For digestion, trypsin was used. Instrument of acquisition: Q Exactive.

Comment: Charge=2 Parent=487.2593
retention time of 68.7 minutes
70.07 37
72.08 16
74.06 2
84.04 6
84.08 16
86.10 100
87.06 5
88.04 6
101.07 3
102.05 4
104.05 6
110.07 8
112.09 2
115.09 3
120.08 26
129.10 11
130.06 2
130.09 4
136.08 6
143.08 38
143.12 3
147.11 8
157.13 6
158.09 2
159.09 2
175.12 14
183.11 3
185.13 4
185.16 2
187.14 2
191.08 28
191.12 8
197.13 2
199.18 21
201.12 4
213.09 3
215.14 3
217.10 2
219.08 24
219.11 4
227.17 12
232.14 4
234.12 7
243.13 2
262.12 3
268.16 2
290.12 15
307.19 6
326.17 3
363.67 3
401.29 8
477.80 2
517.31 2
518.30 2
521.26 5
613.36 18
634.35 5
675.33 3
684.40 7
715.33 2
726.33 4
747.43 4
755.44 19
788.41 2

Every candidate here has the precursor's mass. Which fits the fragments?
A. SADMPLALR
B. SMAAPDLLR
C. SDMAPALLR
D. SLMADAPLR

Option B.

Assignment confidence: secure, 99%
Assignments:
175.12	y1
401.29	y3
613.36	y5
307.19	y5^2
684.40	y6
755.44	y7
219.08	b2
290.12	b3
158.09	y1-NH3
191.08	a2
262.12	a3
115.09	int AA-CO
143.08	int AA
199.18	int LL-CO
213.09	int PD
227.17	int LL
326.17	int PDL
70.07	Imm-P
86.10	Imm-L/I
88.04	Imm-D
104.05	Imm-M
112.09	Imm-R-NH3